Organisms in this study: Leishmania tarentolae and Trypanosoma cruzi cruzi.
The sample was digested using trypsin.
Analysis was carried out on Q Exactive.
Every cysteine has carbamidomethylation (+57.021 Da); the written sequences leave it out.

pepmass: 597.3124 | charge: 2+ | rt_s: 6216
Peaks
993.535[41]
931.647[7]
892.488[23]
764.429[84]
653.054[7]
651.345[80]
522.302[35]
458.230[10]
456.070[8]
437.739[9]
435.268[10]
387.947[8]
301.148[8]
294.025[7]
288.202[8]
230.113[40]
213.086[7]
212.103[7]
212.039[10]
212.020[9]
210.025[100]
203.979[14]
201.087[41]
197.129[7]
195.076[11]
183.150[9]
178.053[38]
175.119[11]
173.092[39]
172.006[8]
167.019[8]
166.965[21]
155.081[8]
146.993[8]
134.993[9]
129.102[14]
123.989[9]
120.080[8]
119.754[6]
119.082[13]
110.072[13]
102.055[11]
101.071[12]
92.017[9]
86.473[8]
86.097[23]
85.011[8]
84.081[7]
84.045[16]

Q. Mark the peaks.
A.
y1 +R 175.119
y2 +L 288.202
y3 +F 435.268
y4 +S 522.302
y5 +E 651.345
y6 +I 764.429
y7 +Q 892.488
y8 +T 993.535
b2 +AE 201.087
y7-18^2+ 437.739
a2 173.092
internal-TQ-18 212.103
internal-TQ 230.113
immonium E-18 84.045
immonium L/I 86.097
immonium Q 101.071
immonium E 102.055
immonium F 120.080

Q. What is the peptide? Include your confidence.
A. AETQIESFLR - 99%

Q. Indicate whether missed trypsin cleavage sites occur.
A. No missed sites.

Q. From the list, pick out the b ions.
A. b2.